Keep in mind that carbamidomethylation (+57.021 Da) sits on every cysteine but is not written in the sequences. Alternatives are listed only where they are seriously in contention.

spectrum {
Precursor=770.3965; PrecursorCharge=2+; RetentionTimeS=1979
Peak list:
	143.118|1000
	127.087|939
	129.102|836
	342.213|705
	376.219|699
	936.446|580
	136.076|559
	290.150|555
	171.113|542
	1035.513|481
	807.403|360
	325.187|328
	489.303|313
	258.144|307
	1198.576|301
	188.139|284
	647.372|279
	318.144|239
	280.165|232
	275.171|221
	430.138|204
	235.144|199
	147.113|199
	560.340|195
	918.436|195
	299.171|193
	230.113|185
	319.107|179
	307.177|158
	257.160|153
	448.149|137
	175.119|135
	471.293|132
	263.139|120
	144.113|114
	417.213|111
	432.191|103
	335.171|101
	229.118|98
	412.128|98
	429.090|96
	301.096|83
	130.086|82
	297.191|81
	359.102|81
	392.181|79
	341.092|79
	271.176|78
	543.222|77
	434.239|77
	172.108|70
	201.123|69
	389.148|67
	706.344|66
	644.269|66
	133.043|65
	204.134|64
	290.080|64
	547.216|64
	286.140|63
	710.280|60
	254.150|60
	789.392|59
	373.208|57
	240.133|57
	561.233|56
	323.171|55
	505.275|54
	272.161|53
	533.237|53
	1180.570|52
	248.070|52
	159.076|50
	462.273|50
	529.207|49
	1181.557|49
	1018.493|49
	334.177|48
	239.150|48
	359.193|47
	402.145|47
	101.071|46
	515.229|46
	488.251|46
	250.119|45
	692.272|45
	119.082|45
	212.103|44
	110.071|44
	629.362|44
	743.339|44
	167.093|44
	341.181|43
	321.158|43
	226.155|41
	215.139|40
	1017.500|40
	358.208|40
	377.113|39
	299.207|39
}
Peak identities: 147.113 y1 +K; 275.171 y2 +Q; 376.219 y3 +T; 489.303 y4 +L; 560.340 y5 +A; 647.372 y6 +S; 807.403 y7 +C; 936.446 y8 +E; 1035.513 y9 +V; 1198.576 y10 +Y; 171.113 b2 +AV; 342.213 b3 +K(+43.01); 505.275 b4 +Y; 129.102 y1-18; 130.086 y1-17; 257.160 y2-18; 258.144 y2-17; 358.208 y3-18; 359.193 y3-17; 471.293 y4-18; 629.362 y6-18; 789.392 y7-18; 918.436 y8-18; 1017.500 y9-18; 1018.493 y9-17; 1180.570 y10-18; 1181.557 y10-17; 325.187 b3-17; 488.251 b4-17; 143.118 a2; 159.076 int. SA; 201.123 int. VE-28; 212.103 int. TQ-18; 215.139 int. LT; 229.118 int. VE; 230.113 int. TQ; 235.144 int. YV-28; 248.070 int. CS; 254.150 int. SAL-18; 263.139 int. YV; 271.176 int. VK(+43.01); 272.161 int. SAL; 290.080 int. EC; 301.096 int. CSA-18; 307.177 int. K(+43.01)Y-28; 319.107 int. CSA; 335.171 int. K(+43.01)Y; 359.102 int. ECS-18; 373.208 int. SALT; 377.113 int. ECS; 389.148 int. VEC; 392.181 int. YVE; 432.191 int. CSAL; 434.239 int. VK(+43.01)Y; 448.149 int. ECSA; 101.071 imm(Q); 133.043 imm(C(cam)); 136.076 imm(Y)
Match: AVK(+43.01)YVECSALTQK 0.50; else (+43.01)-AVKYVECSALTQK 0.50
The site of the modification is ambiguous.
Protein: Cell division control protein 42 homolog (CDC42, P60953)
Residues: 151-163
Measured neutral mass: 1538.778 Da

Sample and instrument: The origin of the sample is Homo sapiens. Experimental condition: clinical group: histologically normal; time: adult; material: platelets; extract: SDS-PAGE gel protein fractionation; method: gel fractionation, LTQ Orbitrap Velos; fraction: 11. Enzyme: trypsin. Fragmentation mode: HCD.